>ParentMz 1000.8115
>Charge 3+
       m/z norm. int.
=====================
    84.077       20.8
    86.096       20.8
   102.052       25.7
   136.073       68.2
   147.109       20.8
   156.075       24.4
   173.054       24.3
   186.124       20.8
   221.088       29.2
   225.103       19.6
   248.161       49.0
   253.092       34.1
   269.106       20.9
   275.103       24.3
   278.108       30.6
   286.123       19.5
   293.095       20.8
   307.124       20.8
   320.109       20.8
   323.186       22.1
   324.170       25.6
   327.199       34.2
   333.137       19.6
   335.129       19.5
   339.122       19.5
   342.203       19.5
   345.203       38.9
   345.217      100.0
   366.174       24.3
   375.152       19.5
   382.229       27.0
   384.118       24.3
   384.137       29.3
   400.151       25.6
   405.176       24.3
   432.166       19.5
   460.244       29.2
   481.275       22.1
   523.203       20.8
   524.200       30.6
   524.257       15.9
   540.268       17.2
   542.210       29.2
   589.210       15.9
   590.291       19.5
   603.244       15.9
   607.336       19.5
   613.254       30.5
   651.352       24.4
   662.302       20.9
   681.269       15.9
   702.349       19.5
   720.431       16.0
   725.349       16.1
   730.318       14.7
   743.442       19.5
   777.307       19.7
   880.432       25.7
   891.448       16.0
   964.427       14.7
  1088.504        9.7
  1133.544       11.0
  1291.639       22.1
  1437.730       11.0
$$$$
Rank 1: QILDHIM[+15.9949]LGDNNTDLPAENPAVAAAEDH
Estimated probability: 0.60
Observed mass: 2999.413 Da
Identified fragments:
| m/z | ion |
|---|---|
| 86.096 | L/I immonium |
| 156.075 | y(1) |
| 253.092 | y(2)-H2O |
| 400.151 | y(3) |
| 524.200 | y(5)-H2O |
| 542.210 | y(5) |
| 590.291 | b(5)-NH3 |
| 613.254 | y(6) |
| 880.432 | y(9) |

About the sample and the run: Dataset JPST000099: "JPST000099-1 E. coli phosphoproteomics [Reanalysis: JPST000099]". Origin (species): Escherichia coli. Digested with trypsin. Recorded on TripleTOF 5600.